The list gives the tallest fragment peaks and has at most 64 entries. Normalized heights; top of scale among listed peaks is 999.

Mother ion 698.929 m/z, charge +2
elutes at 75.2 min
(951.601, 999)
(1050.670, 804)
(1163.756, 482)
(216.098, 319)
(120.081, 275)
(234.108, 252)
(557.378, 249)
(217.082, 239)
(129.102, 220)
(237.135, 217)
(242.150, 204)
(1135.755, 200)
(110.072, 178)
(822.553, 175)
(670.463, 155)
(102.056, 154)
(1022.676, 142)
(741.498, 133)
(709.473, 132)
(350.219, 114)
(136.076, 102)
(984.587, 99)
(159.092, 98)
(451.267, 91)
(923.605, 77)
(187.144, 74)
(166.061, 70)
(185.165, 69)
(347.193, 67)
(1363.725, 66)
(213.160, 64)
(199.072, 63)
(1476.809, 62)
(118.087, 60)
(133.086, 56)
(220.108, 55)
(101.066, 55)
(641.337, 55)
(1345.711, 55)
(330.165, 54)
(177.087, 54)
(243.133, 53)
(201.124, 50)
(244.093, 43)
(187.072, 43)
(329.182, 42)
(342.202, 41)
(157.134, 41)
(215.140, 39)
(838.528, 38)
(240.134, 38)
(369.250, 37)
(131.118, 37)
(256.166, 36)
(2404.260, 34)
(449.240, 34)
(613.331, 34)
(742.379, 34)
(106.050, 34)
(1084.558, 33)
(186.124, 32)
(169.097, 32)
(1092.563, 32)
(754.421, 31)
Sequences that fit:
1. AAILRAILEVLQS (confidence 99%)
Modified residues: none | Formula: C63H113N17O18 | Explained intensity: 59% | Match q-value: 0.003
Peak labels:
- y1, 106.050
- y2, 234.108
- y3, 347.193
- b3, 256.166
- b4, 369.250
- b7, 709.473
- b8, 822.553
- b9, 951.601
- b10, 1050.670
- b11, 1163.756
- y2-H2O, 216.098
- y2-NH3, 217.082
- y3-H2O, 329.182
- y3-NH3, 330.165
- a9, 923.605
- a10, 1022.676
- a11, 1135.755
- int VL-CO, 185.165
- int VL, 213.160
- int LE-CO, 215.140
- int LQ, 242.150
- int LE, 243.133
- int LEV, 342.202
- imm. E, 102.056

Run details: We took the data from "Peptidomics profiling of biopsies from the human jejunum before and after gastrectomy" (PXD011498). Taxon: Homo sapiens. Sample details: material: jejunum biopsy tissue; extract: peptides, guanidine HCl homogenate, acetonitrile precipitation, HLB solid phase extraction, reduced and alkylated. Note that the peptides were measured with no protease digestion. Tandem mass spectra were obtained on Q Exactive.